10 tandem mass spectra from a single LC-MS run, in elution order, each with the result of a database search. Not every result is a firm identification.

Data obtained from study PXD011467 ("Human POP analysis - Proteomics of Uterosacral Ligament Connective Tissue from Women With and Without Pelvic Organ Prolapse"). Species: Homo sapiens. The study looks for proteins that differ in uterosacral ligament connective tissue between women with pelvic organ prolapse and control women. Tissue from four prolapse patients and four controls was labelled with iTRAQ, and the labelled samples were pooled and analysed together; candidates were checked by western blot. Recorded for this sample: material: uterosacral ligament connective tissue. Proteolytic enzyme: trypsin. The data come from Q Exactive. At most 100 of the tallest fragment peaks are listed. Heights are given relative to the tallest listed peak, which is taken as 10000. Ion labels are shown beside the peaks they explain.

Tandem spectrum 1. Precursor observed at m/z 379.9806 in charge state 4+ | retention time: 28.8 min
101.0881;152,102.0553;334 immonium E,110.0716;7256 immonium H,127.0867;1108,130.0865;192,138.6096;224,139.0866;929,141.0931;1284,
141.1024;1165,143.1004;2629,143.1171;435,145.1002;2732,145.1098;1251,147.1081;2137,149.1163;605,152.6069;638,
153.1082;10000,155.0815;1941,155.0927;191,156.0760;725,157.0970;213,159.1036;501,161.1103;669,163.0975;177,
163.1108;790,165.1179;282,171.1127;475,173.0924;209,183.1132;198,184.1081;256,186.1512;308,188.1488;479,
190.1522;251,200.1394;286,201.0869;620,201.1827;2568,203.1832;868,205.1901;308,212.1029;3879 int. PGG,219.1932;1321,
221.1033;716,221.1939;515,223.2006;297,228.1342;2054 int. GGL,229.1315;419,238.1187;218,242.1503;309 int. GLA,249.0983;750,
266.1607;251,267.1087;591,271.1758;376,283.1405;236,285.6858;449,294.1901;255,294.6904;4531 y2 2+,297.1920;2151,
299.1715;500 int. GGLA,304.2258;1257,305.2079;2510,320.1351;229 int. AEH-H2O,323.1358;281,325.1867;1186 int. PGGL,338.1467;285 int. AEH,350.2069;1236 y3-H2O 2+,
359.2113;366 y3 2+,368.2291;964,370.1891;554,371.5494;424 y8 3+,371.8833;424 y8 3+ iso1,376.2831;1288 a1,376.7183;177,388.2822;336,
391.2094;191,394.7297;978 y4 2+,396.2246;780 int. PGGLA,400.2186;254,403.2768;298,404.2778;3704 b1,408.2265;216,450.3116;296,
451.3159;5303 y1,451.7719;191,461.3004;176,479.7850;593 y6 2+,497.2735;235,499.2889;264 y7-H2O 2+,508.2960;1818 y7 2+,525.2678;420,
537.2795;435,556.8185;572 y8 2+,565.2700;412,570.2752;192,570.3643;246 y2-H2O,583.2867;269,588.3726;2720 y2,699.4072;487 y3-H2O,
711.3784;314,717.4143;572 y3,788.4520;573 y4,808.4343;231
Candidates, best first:
#1 [iTRAQ8plex]-VPGGLAEHK[iTRAQ8plex] picked at isotope +1 (confidence 99%)
Modified residues: an iTRAQ 8-plex tag on the N-terminus and an iTRAQ 8-plex tag on K9
Monoisotopic mass: 1514.9030 Da
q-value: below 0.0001

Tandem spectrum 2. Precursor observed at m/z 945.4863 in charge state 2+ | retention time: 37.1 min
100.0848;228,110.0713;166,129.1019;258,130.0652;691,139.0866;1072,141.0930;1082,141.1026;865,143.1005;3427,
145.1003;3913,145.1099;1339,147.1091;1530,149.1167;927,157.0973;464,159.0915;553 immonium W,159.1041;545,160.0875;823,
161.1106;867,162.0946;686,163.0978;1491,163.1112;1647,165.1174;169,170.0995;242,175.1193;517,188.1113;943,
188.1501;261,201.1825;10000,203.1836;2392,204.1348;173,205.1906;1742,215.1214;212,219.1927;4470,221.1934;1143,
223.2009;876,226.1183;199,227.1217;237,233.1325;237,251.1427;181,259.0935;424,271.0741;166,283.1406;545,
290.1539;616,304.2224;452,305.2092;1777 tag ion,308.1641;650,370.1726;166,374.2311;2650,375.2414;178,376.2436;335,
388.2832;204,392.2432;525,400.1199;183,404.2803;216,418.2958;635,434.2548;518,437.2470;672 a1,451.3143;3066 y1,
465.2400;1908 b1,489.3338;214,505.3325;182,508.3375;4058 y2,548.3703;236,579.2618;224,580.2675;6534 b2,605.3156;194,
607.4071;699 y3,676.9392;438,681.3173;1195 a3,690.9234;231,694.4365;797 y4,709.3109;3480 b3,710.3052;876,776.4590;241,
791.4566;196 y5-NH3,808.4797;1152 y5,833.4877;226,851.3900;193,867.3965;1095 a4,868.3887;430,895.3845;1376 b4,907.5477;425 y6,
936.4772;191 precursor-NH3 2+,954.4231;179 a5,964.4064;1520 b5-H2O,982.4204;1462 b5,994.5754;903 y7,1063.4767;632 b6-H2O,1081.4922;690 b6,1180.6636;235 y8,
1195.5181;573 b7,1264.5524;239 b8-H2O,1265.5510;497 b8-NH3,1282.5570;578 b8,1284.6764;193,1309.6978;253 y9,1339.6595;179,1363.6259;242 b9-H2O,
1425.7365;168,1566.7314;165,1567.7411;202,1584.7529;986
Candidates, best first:
#1 [iTRAQ8plex]-C[Carbamidomethyl]DEWSVNSVGK[iTRAQ8plex] picked at isotope +1 (confidence 99%)
Modified residues: an iTRAQ 8-plex tag on the N-terminus, carbamidomethylation on C1 and an iTRAQ 8-plex tag on K11
Monoisotopic mass: 1887.9610 Da
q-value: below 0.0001

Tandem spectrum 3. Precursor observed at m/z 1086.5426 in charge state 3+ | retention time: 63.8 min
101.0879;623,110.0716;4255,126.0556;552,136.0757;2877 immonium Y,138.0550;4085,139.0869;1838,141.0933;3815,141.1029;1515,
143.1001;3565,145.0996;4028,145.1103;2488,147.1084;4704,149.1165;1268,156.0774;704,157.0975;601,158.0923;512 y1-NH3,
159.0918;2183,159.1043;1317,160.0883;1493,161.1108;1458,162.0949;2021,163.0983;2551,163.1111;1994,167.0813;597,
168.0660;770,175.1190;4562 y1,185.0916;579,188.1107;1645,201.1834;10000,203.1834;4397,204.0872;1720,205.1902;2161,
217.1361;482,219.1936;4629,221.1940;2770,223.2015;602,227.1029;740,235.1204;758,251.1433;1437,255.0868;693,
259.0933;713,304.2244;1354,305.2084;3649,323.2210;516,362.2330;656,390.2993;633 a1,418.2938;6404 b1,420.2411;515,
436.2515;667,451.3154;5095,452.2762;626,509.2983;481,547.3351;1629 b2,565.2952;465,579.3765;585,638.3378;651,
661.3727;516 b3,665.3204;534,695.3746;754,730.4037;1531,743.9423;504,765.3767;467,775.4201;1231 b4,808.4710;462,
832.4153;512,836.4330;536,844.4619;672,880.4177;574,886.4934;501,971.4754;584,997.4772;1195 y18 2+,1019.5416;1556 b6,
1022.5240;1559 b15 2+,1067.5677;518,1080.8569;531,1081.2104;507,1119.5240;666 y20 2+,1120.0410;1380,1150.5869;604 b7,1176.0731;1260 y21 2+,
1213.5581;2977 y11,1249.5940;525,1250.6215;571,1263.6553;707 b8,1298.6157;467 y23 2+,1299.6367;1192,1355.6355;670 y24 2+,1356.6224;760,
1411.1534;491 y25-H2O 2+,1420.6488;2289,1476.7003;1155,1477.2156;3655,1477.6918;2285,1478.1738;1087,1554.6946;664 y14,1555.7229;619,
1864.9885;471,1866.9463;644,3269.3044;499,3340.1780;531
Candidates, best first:
#1 [iTRAQ8plex]-LENNMLMLPSVRPQ[Deamidated]DAGTYVC[Carbamidomethyl]TATNR picked at isotope +1 (confidence 90%)
Modified residues: an iTRAQ 8-plex tag on the N-terminus, deamidation on Q14 and carbamidomethylation on C21
Monoisotopic mass: 3255.5993 Da

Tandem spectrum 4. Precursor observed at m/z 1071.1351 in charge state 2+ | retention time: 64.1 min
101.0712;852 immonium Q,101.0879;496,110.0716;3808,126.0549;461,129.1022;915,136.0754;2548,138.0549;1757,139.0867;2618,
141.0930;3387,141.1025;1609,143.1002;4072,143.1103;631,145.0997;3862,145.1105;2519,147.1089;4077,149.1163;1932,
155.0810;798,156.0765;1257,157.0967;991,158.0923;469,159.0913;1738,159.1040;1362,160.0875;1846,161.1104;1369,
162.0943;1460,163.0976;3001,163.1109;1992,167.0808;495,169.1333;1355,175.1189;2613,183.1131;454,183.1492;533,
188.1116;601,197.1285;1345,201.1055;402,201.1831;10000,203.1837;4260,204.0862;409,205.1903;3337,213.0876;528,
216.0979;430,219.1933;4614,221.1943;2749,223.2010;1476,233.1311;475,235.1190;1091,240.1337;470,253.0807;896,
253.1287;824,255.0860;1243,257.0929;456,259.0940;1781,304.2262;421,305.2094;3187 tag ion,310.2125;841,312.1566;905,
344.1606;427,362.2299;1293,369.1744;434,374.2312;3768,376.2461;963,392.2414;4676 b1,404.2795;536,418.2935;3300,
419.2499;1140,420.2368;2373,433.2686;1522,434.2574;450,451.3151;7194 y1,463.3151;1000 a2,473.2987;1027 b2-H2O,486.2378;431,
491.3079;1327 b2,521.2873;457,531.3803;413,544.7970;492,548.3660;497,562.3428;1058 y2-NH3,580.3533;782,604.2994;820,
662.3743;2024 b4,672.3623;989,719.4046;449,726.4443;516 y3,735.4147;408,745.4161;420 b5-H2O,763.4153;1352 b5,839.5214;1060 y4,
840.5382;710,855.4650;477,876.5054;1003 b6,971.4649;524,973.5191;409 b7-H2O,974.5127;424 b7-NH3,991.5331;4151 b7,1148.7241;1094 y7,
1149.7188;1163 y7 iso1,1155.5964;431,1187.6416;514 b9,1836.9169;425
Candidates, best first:
#1 [iTRAQ8plex]-SVGNTIDPVILFQK[iTRAQ8plex] picked at isotope +2 (confidence 99%)
Modified residues: an iTRAQ 8-plex tag on the N-terminus and an iTRAQ 8-plex tag on K14
Monoisotopic mass: 2138.2561 Da
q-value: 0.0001

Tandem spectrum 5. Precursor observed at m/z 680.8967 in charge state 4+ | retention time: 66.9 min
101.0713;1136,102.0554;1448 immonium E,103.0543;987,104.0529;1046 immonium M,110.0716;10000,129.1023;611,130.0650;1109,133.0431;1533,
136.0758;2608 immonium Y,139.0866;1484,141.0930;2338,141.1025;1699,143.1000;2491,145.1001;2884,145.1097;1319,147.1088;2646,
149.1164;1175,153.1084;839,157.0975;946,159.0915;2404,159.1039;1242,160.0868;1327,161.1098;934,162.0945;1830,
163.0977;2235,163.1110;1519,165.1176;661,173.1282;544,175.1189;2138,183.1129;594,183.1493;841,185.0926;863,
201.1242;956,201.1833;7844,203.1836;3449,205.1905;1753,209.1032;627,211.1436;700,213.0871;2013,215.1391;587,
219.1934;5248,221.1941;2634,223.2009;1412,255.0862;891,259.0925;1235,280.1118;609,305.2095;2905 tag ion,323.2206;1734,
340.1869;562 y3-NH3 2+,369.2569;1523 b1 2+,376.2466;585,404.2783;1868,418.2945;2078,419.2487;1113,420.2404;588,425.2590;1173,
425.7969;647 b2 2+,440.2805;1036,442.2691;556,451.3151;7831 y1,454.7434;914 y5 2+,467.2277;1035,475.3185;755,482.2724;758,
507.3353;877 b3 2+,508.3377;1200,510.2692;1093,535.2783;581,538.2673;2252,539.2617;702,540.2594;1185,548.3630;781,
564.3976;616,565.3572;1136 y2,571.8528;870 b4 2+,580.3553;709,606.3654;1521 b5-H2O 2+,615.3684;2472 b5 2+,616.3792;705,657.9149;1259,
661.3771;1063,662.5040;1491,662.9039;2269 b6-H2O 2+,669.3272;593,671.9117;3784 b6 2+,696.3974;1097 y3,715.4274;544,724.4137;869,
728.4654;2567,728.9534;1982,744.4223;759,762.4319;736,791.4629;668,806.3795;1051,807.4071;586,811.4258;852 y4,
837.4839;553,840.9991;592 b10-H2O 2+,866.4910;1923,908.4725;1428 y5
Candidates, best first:
#1 [iTRAQ8plex]-K[iTRAQ8plex]LYESLLVGSLPDMNK[iTRAQ8plex] picked at isotope +1 (confidence 99%)
Modified residues: an iTRAQ 8-plex tag on the N-terminus, an iTRAQ 8-plex tag on K1 and an iTRAQ 8-plex tag on K16
Monoisotopic mass: 2718.5758 Da
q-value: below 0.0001

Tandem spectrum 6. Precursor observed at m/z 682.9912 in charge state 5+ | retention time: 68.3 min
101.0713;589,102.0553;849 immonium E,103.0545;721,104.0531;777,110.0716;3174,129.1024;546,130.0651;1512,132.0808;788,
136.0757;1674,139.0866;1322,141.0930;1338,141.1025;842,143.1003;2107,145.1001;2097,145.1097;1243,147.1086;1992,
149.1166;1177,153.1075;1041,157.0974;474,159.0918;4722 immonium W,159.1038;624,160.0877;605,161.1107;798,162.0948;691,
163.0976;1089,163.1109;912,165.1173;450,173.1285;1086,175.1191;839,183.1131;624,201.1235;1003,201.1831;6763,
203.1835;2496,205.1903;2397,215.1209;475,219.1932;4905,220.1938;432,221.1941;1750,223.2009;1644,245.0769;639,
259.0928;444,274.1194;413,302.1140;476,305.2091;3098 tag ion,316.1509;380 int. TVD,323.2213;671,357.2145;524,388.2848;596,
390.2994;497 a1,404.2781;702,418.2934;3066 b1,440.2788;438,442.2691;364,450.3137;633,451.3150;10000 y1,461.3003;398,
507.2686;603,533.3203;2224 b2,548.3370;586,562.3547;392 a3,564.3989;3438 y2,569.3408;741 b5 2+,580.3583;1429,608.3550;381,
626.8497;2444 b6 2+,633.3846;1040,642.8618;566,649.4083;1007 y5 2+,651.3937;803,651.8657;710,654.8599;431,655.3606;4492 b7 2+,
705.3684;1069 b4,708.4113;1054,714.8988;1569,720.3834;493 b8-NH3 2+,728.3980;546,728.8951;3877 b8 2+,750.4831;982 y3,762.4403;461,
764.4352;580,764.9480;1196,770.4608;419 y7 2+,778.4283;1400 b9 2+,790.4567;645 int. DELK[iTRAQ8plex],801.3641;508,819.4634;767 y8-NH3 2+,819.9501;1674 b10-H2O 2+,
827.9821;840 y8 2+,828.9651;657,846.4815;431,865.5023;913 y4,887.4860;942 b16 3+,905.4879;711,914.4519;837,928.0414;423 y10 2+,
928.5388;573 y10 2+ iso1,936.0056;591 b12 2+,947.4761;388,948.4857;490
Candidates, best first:
#1 [iTRAQ8plex]-IDGDK[iTRAQ8plex]DGFVTVDELK[iTRAQ8plex]DWIK[iTRAQ8plex] picked at isotope +1 (confidence 99%)
Modified residues: an iTRAQ 8-plex tag on the N-terminus, an iTRAQ 8-plex tag on K5, an iTRAQ 8-plex tag on K15 and an iTRAQ 8-plex tag on K19
Monoisotopic mass: 3408.9216 Da
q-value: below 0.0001

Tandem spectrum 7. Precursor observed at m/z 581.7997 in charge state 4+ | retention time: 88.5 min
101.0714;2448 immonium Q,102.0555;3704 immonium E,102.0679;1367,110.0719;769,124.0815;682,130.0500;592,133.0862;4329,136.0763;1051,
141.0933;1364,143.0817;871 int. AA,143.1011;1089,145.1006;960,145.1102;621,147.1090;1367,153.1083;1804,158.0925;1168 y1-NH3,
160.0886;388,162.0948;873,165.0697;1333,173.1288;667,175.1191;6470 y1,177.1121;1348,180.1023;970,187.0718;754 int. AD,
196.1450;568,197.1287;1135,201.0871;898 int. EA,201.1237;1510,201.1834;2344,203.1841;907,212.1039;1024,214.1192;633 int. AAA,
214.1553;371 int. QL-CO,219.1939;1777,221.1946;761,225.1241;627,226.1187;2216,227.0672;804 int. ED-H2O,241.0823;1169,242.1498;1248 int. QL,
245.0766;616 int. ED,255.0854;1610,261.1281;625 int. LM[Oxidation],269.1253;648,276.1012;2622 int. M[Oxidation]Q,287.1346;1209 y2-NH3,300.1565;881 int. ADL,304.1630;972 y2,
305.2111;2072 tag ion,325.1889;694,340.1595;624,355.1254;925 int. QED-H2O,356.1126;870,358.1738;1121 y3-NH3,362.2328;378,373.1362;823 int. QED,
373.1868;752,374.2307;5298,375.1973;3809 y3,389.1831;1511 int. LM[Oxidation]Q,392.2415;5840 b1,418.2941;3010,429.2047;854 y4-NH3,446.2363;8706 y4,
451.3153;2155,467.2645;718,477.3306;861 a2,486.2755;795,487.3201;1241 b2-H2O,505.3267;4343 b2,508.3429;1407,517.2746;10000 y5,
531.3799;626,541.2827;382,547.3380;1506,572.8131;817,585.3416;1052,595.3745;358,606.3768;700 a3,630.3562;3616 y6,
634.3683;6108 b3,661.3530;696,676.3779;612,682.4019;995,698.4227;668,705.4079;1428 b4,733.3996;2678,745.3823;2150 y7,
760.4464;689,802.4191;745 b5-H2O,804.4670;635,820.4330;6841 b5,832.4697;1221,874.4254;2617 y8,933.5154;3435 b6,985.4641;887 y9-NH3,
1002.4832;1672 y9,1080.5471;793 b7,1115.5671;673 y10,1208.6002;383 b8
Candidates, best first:
#1 [iTRAQ8plex]-SLEADLM[Oxidation]QLQEDLAAAER picked at isotope +1 (confidence 99%)
Modified residues: an iTRAQ 8-plex tag on the N-terminus and oxidation on M7
Monoisotopic mass: 2322.1680 Da
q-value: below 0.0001

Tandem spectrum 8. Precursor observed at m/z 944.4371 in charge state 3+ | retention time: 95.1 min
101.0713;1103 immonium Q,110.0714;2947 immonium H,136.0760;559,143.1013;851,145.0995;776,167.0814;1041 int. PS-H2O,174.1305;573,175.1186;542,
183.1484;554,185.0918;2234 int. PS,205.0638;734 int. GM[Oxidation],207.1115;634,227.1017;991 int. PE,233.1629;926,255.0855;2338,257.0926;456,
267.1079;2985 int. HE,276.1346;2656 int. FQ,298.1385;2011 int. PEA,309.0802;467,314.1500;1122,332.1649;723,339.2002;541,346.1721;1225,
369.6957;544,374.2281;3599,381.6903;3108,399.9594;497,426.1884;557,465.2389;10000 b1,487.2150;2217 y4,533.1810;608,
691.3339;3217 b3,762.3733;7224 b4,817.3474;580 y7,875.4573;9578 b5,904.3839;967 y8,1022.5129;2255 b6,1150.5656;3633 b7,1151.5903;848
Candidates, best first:
#1 [iTRAQ8plex]-C[Carbamidomethyl]PEALFQPSFLGM[Oxidation]ESC[Carbamidomethyl]GIHETT (confidence 70%)
#2 [iTRAQ8plex]-C[Carbamidomethyl]PEALFQP[Oxidation]SFLGMESC[Carbamidomethyl]GIHETT (confidence 15%)

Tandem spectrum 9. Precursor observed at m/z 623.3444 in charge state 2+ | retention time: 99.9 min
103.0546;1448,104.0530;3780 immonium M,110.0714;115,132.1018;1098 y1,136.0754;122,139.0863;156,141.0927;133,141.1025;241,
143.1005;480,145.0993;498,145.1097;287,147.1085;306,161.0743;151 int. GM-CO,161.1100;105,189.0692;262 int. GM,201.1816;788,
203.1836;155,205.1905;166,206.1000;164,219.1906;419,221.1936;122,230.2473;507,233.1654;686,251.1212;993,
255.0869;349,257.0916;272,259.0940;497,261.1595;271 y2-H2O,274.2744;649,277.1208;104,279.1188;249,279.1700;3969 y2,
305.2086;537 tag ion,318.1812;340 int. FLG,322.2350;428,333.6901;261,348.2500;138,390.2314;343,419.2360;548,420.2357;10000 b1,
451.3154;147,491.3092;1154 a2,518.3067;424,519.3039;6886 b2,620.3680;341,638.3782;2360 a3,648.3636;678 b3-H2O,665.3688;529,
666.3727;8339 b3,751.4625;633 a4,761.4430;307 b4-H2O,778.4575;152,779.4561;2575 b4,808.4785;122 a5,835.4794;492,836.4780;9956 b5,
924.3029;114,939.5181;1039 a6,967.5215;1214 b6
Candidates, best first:
#1 [iTRAQ8plex]-DVFLGMFL (confidence 99%)
Modified residues: an iTRAQ 8-plex tag on the N-terminus
Monoisotopic mass: 1244.6782 Da
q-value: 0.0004

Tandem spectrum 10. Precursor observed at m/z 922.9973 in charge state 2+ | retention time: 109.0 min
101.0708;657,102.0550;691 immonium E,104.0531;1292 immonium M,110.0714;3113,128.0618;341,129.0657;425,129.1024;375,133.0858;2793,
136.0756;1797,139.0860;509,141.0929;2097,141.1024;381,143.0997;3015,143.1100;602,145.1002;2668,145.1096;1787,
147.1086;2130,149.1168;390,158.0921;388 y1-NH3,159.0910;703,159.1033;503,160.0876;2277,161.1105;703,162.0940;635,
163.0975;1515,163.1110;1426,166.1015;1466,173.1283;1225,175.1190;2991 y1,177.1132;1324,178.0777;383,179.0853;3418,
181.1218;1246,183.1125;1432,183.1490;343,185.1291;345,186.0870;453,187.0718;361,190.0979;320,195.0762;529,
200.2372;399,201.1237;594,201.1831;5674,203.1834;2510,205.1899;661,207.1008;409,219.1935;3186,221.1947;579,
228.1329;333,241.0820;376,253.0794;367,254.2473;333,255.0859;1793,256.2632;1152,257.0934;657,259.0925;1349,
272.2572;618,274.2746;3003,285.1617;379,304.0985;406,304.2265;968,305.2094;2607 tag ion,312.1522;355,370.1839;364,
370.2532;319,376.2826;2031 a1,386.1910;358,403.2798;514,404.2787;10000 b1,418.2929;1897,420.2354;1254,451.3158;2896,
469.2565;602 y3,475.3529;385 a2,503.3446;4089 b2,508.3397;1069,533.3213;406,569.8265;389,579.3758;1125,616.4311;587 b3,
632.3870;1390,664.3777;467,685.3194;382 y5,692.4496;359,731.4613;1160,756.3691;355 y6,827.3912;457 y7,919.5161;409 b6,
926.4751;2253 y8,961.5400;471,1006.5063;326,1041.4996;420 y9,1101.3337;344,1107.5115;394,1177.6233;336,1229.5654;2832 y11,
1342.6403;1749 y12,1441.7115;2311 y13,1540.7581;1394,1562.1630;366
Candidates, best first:
#1 [iTRAQ8plex]-VVIGMDVAASEFFR (confidence 99%)
Modified residues: an iTRAQ 8-plex tag on the N-terminus
Monoisotopic mass: 1843.9809 Da
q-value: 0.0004